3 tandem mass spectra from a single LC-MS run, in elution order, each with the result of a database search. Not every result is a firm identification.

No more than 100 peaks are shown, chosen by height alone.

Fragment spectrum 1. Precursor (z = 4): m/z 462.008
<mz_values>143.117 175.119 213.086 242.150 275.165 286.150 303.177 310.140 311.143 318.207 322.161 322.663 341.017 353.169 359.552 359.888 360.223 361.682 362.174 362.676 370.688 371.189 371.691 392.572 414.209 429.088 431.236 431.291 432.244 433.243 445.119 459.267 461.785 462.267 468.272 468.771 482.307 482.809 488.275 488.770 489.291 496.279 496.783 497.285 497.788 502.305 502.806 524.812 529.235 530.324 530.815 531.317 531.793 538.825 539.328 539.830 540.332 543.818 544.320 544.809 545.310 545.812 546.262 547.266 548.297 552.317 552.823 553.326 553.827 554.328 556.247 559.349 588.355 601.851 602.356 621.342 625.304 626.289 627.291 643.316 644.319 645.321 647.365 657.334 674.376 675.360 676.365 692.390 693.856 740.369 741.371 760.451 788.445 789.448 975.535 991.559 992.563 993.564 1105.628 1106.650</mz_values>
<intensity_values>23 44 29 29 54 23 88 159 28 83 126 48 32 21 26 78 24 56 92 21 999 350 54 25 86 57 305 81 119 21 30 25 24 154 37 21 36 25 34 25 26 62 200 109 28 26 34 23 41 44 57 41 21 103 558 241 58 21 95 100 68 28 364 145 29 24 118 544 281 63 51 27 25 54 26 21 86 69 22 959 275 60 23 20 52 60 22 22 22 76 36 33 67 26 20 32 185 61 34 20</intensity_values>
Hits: {"GALFLKVQVGSTPQDQR as its M+1 isotope": 0.90}
Explained intensity: 25%
Measured neutral mass: 1844.003 Da (M+1 peak)
Labelled peaks: 175.119 is y1 | 242.150 is b3 | 286.150 is y2-17 | 303.177 is y2 | 322.161 is y5^2 | 322.663 is y5^2 13C | 502.305 is b5 | 529.235 is y4-17 | 546.262 is y4 | 547.266 is y4 13C | 625.304 is y5-18 | 626.289 is y5-17 | 627.291 is y5-17 13C | 643.316 is y5 | 644.319 is y5 13C | 645.321 is y5 13C2

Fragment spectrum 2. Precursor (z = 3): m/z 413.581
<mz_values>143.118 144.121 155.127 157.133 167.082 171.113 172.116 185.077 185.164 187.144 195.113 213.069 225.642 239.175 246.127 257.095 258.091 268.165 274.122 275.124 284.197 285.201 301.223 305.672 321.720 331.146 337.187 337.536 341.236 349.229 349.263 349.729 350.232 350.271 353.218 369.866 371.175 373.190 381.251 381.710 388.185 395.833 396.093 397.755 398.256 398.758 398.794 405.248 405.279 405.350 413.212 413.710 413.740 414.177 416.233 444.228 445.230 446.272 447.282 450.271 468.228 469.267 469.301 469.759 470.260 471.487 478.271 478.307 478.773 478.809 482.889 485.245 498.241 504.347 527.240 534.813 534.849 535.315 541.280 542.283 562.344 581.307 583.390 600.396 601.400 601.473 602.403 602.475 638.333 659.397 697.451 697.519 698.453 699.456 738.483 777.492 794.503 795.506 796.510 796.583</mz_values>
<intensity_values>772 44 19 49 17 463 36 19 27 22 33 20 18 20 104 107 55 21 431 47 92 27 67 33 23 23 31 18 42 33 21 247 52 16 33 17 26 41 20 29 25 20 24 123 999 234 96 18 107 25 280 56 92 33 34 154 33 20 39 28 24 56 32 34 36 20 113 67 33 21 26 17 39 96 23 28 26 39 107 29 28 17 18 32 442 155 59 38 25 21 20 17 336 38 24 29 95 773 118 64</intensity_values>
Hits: no confident match
Measured neutral mass: 1237.721 Da

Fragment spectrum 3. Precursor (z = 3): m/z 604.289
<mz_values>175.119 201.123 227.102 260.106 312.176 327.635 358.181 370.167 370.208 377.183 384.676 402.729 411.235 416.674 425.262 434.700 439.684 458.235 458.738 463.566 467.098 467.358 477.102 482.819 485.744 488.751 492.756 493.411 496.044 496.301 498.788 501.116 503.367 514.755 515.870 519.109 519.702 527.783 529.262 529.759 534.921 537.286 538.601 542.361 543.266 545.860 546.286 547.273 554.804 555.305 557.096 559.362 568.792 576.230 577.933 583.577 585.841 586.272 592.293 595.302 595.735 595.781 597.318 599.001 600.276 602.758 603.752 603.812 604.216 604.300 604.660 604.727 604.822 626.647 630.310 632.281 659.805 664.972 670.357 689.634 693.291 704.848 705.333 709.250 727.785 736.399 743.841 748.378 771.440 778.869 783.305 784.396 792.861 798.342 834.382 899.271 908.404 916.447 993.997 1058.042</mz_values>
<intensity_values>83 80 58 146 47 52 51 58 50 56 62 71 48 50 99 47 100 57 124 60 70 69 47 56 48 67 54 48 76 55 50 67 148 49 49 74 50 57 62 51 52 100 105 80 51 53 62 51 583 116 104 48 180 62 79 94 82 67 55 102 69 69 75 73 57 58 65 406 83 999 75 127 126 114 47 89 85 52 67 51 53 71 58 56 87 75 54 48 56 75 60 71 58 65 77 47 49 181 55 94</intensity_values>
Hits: {"ASGVGSSC(+57.02)KRPTVC(+57.02)MGR as its M+1 isotope": 0.25}
Measured neutral mass: 1809.845 Da (M+1 peak)
Labelled peaks: 175.119 is y1 | 488.751 is y8^2 | 586.272 is b12-17^2 | 834.382 is b9

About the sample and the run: The material is from Homo sapiens. The study develops proteome birthdating, which barcodes proteins by their time of synthesis with NeuCode isotopic lysine labels, to measure turnover and the age distribution of ubiquitinated proteins in human cells. These two runs are vehicle (DMSO) treated replicates. The sample: treatment: vehicle (DMSO). Digestion protease: trypsin. Which instrument and fragmentation? Orbitrap Fusion Lumos and HCD.